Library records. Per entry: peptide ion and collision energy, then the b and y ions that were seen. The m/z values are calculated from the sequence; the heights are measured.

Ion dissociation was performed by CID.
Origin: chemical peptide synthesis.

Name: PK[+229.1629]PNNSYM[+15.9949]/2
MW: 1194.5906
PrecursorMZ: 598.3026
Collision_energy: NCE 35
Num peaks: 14
329.117 11 y2
390.732 7 b5 2+
416.149 7 y3
434.248 7 b6 2+
455.318 64 b2
515.780 57 b7 2+
530.192 4 y4
549.776 5 y7 2+
552.371 5 b3
666.414 5 b4
741.287 100 y6
780.457 12 b5
867.489 11 b6
1030.552 20 b7

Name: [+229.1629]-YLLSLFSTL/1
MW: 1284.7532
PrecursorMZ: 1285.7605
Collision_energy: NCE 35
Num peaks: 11
393.234 3 b1
506.318 9 b2
619.402 15 b3
667.366 1 y6
706.434 23 b4
780.450 2 y7
819.518 30 b5
893.534 1 y8
966.586 45 b6
1053.618 30 b7
1154.666 100 b8

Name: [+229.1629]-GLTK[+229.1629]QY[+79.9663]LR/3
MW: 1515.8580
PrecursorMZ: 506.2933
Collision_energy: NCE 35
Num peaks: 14
175.119 12 y1
287.192 4 b1
288.203 2 y2
400.276 5 b2
429.794 15 b4 2+
493.824 39 b5 2+
501.323 2 b3
531.233 2 y3
559.302 10 y6 2+
615.338 46 b6 2+
615.844 11 y7 2+
659.291 10 y4
671.880 100 b7 2+
858.581 2 b4

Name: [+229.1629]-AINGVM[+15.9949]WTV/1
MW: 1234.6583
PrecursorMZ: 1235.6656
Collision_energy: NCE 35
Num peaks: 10
414.291 12 b2
528.334 24 b3
552.249 2 y4
585.356 29 b4
684.424 100 b5
822.381 4 y7
831.460 57 b6
935.466 8 y8
1017.539 76 b7
1118.587 89 b8

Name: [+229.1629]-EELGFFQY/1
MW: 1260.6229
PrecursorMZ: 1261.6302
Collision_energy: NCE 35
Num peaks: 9
359.213 2 b1
488.255 20 b2
601.339 21 b3
658.361 29 b4
774.382 2 y6
805.429 59 b5
903.425 2 y7
952.498 60 b6
1080.556 100 b7

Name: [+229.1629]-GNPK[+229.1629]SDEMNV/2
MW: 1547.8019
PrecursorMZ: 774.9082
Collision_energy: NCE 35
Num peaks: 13
287.192 2 b1
401.235 6 b2
471.792 4 b5 2+
529.306 100 b6 2+
593.827 34 b7 2+
659.347 20 b8 2+
694.271 1 y6
716.369 92 b9 2+
855.545 2 b4
1057.604 2 b6
1148.582 10 y8
1186.647 1 b7
1262.625 2 y9

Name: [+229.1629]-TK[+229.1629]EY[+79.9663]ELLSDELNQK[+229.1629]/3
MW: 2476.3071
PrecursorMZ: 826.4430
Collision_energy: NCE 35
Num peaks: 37
331.218 4 b1
344.742 4 b2 2+
376.276 49 y1
409.263 12 b3 2+
488.269 2 y6 2+
504.334 25 y2
530.778 5 b4 2+
531.785 3 y7 2+
588.327 3 y8 2+
595.299 38 b5 2+
618.377 61 y3
644.869 3 y9 2+
651.841 73 b6 2+
688.476 4 b2
708.383 69 b7 2+
709.390 44 y10 2+
731.461 36 y4
751.899 12 b8 2+
809.412 100 b9 2+
817.518 20 b3
860.504 48 y5
873.934 91 b10 2+
930.476 56 b11 2+
975.531 26 y6
987.497 39 b12 2+
1051.527 39 b13 2+
1060.548 6 b4
1062.563 55 y7
1074.056 6 y13 2+
1175.647 13 y8
1189.591 3 b5
1288.731 6 y9
1302.675 5 b6
1415.759 6 b7
1417.774 2 y10
1617.818 2 b9
1660.803 1 y11

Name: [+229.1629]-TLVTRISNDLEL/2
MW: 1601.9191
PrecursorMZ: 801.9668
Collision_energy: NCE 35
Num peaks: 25
331.218 3 b1
444.302 6 b2
457.305 2 b6 2+
489.255 3 y4
500.821 3 b7 2+
530.785 2 y9 2+
543.370 10 b3
557.843 14 b8 2+
580.320 2 y10 2+
603.298 2 y5
615.356 78 b9 2+
636.862 2 y11 2+
644.418 4 b4
671.898 9 b10 2+
690.330 3 y6
736.420 100 b11 2+
913.603 2 b6
959.516 2 y8
1000.635 2 b7
1060.563 7 y9
1114.678 2 b8
1159.632 4 y10
1229.705 3 b9
1272.716 6 y11
1342.789 2 b10